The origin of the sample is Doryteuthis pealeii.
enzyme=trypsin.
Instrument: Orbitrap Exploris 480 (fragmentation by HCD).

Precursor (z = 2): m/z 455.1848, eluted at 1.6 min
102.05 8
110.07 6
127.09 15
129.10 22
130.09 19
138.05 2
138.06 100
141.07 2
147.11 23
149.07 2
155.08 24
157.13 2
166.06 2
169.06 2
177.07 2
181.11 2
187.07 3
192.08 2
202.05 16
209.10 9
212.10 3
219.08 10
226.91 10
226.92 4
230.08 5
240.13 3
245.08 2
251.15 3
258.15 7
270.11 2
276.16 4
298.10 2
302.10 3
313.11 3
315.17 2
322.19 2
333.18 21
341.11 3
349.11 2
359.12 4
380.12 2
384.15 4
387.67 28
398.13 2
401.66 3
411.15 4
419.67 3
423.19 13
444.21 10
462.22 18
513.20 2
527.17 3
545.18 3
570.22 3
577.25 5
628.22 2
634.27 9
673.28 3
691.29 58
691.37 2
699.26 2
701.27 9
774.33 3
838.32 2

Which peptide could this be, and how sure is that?
AM(ox)GGDEGEK
Conf.: 99%

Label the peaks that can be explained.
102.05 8 imm. E
110.07 6 unassigned
127.09 15 unassigned
129.10 22 y1-H2O
130.09 19 y1-NH3
138.05 2 unassigned
138.06 100 unassigned
141.07 2 unassigned
147.11 23 y1
149.07 2 unassigned
155.08 24 b2-CH4SO
157.13 2 unassigned
166.06 2 unassigned
169.06 2 unassigned
177.07 2 unassigned
181.11 2 unassigned
187.07 3 unassigned
192.08 2 unassigned
202.05 16 unassigned
209.10 9 unassigned
212.10 3 b3-CH4SO
219.08 10 b2
226.91 10 unassigned
226.92 4 unassigned
230.08 5 int(GGD)
240.13 3 unassigned
245.08 2 unassigned
251.15 3 unassigned
258.15 7 y2-H2O
270.11 2 unassigned
276.16 4 y2
298.10 2 unassigned
302.10 3 int(GDE)
313.11 3 unassigned
315.17 2 y3-H2O
322.19 2 unassigned
333.18 21 y3
341.11 3 unassigned
349.11 2 unassigned
359.12 4 int(GGDE)
380.12 2 unassigned
384.15 4 b5-CH4SO
387.67 28 y8-CH4SO^2
398.13 2 unassigned
401.66 3 unassigned
411.15 4 y8-NH3^2
419.67 3 y8^2
423.19 13 parent-CH4SO^2
444.21 10 y4-H2O
462.22 18 y4
513.20 2 b6-CH4SO
527.17 3 unassigned
545.18 3 unassigned
570.22 3 b7-CH4SO
577.25 5 y5
628.22 2 unassigned
634.27 9 y6
673.28 3 y7-H2O
691.29 58 y7
691.37 2 unassigned
699.26 2 b8-CH4SO
701.27 9 unassigned
774.33 3 y8-CH4SO
838.32 2 y8

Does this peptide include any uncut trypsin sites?
No missed cleavages.

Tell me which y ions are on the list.
y1, y2, y3, y4, y5, y6, y7 and y8.